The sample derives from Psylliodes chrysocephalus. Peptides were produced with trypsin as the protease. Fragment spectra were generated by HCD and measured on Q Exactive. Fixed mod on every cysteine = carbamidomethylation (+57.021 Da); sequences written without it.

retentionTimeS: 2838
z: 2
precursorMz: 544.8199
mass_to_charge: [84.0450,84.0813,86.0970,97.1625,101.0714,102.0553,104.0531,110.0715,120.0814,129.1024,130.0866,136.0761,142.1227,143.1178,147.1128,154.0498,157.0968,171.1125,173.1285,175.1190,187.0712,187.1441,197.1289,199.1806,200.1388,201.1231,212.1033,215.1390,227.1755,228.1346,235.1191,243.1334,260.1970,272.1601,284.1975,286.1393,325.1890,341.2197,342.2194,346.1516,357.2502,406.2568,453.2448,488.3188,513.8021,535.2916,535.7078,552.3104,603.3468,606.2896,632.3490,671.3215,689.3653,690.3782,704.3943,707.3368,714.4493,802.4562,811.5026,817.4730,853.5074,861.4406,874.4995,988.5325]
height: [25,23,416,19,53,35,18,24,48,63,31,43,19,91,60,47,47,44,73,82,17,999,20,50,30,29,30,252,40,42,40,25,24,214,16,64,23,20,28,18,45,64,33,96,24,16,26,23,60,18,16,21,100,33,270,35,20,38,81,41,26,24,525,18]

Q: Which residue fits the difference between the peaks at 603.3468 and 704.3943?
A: Gap of 101.0475 observed, consistent with residue mass 101.0477 for threonine (T).

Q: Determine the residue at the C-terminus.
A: Arginine, symbol R.

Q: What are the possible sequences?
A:
1. TLGITDSLIR 99%

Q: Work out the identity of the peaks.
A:
175.1190  y1
488.3188  y4
603.3468  y5
704.3943  y6
817.4730  y7
874.4995  y8
215.1390  b2
272.1601  b3
197.1289  b2-H2O
187.1441  a2
143.1178  internal LG-CO
171.1125  internal LG
173.1285  internal SL-CO
199.1806  internal LI-CO
201.1231  internal SL
227.1755  internal LI
284.1975  internal LGI
86.0970  imm(L/I)

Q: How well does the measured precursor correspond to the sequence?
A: Referenced to the computed m/z of 544.8191, the error is +1.4 ppm.